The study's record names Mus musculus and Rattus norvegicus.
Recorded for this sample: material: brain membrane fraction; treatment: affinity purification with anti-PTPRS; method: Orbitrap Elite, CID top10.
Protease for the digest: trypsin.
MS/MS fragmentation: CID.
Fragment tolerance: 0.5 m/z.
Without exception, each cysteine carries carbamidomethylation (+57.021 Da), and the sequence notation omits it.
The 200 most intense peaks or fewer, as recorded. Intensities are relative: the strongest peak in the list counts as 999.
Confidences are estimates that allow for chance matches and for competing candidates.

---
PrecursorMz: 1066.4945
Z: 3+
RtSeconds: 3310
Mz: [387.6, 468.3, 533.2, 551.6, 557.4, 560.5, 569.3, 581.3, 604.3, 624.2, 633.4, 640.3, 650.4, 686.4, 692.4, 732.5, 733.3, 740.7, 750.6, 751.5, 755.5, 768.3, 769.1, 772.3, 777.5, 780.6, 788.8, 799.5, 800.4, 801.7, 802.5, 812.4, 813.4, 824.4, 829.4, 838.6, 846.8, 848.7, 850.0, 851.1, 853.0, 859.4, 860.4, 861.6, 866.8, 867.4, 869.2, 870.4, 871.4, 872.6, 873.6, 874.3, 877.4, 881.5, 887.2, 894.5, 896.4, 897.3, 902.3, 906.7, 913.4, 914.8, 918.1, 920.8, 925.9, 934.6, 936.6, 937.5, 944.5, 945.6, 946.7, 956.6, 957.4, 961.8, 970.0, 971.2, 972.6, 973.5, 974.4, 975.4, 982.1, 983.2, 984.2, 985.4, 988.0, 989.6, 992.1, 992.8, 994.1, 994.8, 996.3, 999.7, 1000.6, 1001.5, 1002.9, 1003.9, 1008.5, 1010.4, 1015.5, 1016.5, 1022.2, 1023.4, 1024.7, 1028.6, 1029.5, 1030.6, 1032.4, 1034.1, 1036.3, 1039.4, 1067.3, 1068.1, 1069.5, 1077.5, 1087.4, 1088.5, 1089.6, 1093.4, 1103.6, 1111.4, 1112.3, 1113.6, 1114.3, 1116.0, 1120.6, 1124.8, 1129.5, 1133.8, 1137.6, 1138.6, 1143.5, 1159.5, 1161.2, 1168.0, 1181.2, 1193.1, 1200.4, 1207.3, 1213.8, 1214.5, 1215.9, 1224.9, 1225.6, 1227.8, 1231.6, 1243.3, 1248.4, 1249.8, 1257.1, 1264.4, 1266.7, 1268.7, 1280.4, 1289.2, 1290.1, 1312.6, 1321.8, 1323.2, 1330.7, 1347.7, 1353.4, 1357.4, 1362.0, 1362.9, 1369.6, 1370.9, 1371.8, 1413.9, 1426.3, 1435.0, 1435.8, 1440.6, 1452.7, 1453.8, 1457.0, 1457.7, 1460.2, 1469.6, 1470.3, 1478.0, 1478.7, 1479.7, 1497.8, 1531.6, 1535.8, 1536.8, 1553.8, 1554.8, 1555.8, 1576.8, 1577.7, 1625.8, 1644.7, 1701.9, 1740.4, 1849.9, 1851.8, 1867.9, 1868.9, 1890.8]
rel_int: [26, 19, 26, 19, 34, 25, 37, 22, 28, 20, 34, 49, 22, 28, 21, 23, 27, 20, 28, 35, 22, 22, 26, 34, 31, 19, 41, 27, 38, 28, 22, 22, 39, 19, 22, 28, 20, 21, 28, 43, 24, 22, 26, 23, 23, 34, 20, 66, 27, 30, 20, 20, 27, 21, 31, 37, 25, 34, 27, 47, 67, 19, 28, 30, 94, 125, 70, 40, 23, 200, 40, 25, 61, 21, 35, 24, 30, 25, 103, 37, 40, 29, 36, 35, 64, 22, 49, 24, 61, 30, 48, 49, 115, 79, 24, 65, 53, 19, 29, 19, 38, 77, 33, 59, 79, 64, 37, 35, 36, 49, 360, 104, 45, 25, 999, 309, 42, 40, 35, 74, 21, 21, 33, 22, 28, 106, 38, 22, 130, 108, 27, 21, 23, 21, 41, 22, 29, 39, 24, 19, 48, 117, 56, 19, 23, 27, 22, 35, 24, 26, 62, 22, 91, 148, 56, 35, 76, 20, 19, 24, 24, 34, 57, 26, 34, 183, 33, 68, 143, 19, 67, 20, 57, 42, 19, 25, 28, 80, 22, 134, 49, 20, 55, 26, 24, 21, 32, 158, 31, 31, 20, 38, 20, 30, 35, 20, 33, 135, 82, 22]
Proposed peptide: LSQEYESIDPGQQFTWEHSNLEANKPK and a sodium ion in place of a proton (+21.982 Da), position not fixed by the fragments
Reliability: 0.90
Measured neutral mass: 3196.462 Da
Ion assignments: 557.4: y5; 686.4: y6; 799.5: y7; 913.4: y8; 1000.6: y9; 1001.5: y9 isotope; 1087.4: b9; 1088.5: b9 isotope; 1124.8: y19 2+; 1137.6: y10; 1138.6: y10 isotope; 1224.9: y21 2+; 1266.7: y11; 1280.4: y22-H2O 2+; 1289.2: y22 2+; 1369.6: b12; 1370.9: y23 2+; 1426.3: y24-H2O 2+; 1452.7: y12; 1453.8: y12 isotope; 1478.0: b25 2+; 1497.8: b13; 1553.8: y13; 1644.7: b14